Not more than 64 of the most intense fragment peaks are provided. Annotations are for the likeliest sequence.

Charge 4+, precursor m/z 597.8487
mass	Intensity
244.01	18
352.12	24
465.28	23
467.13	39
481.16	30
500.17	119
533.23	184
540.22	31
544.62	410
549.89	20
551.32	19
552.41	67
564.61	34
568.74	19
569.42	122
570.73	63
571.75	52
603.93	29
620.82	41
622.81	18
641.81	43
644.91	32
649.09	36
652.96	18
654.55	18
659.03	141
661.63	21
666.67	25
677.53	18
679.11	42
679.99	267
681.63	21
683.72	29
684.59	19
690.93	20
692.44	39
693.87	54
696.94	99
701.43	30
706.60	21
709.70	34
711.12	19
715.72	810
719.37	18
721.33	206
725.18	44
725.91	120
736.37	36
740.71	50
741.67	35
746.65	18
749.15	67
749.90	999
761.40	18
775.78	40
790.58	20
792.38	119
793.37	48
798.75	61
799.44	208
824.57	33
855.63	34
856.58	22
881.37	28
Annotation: y6 = 701.43; y11(2+) = 649.09; y12(2+) = 692.44; y13(2+) = 721.33; y14(2+) = 749.90; y14(3+) = 500.17; y15(2+) = 799.44; y15(3+) = 533.23; y16(2+) = 855.63; y19(3+) = 679.99; y20(3+) = 725.91; b3 = 352.12; b4 = 467.13; b7 = 792.38; b7+i = 793.37
Leading candidate: DVHDIVLVGGSTRIPKVQRLVS
Probability: 99%
Lower-ranked matches: nothing close
Modifications: none; Chemical formula: C105H182N32O31; Matched intensity: 45%; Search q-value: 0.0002; Protein match: Ribosome-associated molecular chaperone sks2 (sks2, Q10284); Protein positions: 332-353; Taxon: Schizosaccharomyces pombe; Neutral mass: 2387.366 Da; Residues whose order the peaks leave open: D1-V2, I5-V6, T12-K16, V17-S22

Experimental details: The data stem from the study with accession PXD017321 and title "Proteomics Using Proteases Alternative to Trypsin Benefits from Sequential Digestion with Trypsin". The analysed material came from Schizosaccharomyces pombe OY26. Sample conditions: strain: oy26; material: whole cell lysate; extract: in-gel digest with AspN. Enzymatic digestion was performed using Asp-N. The spectra come from LTQ Orbitrap Elite, and fragmentation was by CID. Fragments were measured at unit resolution, so match them within 0.5 m/z.